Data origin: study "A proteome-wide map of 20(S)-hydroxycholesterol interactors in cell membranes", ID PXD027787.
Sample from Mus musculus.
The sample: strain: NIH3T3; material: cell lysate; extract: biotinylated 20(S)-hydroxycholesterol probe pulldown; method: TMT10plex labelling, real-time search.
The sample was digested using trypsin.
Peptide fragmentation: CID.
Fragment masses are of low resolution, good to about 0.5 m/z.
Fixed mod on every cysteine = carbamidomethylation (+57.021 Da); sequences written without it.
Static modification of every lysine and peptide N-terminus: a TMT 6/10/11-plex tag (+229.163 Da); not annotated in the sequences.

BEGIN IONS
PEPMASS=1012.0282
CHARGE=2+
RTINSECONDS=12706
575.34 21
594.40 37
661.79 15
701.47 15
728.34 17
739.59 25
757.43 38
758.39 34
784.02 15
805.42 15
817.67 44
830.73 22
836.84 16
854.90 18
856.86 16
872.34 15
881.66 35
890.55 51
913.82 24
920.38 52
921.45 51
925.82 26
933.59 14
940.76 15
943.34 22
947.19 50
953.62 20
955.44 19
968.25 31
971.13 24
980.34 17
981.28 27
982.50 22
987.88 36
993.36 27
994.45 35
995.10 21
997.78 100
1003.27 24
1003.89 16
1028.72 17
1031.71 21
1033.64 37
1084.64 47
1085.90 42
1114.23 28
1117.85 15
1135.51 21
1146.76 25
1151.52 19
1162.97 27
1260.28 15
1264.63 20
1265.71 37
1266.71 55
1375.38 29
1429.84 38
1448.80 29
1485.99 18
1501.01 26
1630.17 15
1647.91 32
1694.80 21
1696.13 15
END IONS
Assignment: TFPNWM(ox)ENPWVK
Conf.: highly likely
Runners-up: none
Modified residues: oxidation on M6 | Molecular formula: C90[13C]8H141N19[15N]2O23S | Precursor mass error: -1.0 ppm | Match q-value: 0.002 | Source protein: Ephrin type-B receptor 2 (Ephb2, P54763) | Species: Mus musculus | Measured neutral mass: 2022.042 Da | Stretches of unproven order: T1-P3, N4-E7, P9-V11
What each peak is:
| m/z | ion |
|---|---|
| 1265.71 | b8 |
| 1647.91 | b11 |
| 1448.80 | y9 |
| 1003.27 | precursor-H2O++ |
| 575.34 | b3 |
| 1151.52 | b7 |